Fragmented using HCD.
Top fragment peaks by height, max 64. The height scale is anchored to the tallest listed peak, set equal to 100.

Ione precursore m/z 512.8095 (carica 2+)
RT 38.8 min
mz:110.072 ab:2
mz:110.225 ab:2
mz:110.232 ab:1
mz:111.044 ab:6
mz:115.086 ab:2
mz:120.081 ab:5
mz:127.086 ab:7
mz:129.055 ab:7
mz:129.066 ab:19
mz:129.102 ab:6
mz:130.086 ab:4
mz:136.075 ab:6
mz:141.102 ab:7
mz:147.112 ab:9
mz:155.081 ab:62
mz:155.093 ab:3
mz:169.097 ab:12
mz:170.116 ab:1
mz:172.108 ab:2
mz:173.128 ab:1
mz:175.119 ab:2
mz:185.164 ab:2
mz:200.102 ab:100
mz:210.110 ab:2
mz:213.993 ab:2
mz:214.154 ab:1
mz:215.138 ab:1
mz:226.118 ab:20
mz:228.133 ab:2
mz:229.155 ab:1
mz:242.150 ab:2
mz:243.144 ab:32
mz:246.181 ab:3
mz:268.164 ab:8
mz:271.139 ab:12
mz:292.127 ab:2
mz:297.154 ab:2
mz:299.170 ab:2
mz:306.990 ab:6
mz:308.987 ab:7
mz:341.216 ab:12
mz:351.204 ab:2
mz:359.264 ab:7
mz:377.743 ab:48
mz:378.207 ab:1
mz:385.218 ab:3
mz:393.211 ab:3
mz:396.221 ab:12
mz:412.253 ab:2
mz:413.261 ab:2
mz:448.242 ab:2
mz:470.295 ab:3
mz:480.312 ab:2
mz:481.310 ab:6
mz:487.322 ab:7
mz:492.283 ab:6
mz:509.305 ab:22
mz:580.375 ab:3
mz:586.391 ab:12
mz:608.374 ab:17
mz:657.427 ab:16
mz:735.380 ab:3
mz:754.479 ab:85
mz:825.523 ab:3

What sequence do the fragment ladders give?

The precursor, m/z 512.8095 with charge state 2+, has neutral mass 1023.604 Da.

y series from the C-terminal end, starting value H2O + H+ (19.018):
y1 147.112: +128.094 = K
y2 246.181: +99.069 = V
y3 359.264: +113.083 = L/I
y4 487.322: +128.058 = Q
y5 586.391: +99.069 = V
y6 657.427: +71.036 = A
y7 754.479: +97.052 = P
y8 825.523: +71.044 = A
The whole peptide (MH+) lies 199.09 above the last y ion, matching a gap that fits A + Q (order open)

b ions, from the N-terminus, starting at a proton (1.007):
b ion 129.066: +128.059 = a gap that fits Q, or A + G (order open)
b ion 200.102: +71.036 = A
b ion 271.139: +71.037 = A

What the steps support is {128.059}AAPAVQLVK; they leave the rest open. Mass does not tell L from I, so L stands for either.

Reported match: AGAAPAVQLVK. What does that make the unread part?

The gap of 128.059 is AG, calculated 128.059.
Whole peptide: calculated 1023.608 Da, measured 1023.604.

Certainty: confident
Matched peaks:
ion	m/z
b2	129.066
y1-H2O	129.102
y1-NH3	130.086
int(AP-CO)	141.102
y1	147.112
int(AP)	169.097
a3	172.108
b3	200.102
int(QL-CO)	214.154
int(VQ)	228.133
y2-NH3	229.155
int(QL)	242.150
a4	243.144
y2	246.181
int(PAV)	268.164
b4	271.139
int(GAAP)	297.154
int(AVQ)	299.170
int(VQL)	341.216
y3	359.264
y7++	377.743
int(PAVQ)	396.221
int(AVQL)	412.253
y8++	413.261
y4-NH3	470.295
y4	487.322
int(PAVQL)	509.305
y5	586.391
int(PAVQLV)	608.374
y6	657.427
y7	754.479
y8	825.523